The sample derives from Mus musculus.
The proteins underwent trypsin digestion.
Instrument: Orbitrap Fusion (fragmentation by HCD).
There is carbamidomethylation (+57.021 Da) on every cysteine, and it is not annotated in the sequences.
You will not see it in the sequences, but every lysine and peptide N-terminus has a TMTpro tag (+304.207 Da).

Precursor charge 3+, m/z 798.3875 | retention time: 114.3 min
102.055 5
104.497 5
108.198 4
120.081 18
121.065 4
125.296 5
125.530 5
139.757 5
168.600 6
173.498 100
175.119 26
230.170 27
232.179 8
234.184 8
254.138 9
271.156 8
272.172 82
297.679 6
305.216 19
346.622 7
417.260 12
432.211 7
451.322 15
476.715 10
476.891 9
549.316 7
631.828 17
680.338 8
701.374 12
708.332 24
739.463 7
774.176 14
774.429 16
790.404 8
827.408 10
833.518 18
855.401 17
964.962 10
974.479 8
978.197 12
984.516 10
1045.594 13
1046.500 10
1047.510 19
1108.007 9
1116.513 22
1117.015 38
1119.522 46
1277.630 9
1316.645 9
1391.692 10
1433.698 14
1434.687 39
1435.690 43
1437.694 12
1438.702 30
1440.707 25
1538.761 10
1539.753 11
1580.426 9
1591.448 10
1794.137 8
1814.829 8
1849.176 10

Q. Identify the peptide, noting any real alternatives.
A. CNEFFEGCPDKEPR
P(correct): 0.99

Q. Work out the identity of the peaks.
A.
102.055 → imm E
120.081 → imm F
175.119 → y1
272.172 → y2
305.216 → whole tag
417.260 → y4^2
631.828 → y8^2
680.338 → a3
708.332 → b3
774.429 → int PDKE
827.408 → a4
833.518 → y4
855.401 → b4
964.962 → y13^2
1045.594 → y6
1391.692 → y9
1538.761 → y10
1539.753 → y10 M+1

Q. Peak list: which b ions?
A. b3 and b4.

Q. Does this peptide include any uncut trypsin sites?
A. 1 in total, after K11.

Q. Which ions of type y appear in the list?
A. y1, y2, y4, y6, y8, y9, y10 and y13.

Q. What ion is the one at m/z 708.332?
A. m/z 708.332 is identified as b3, representing the first 3 residues (CNE), charge 1+.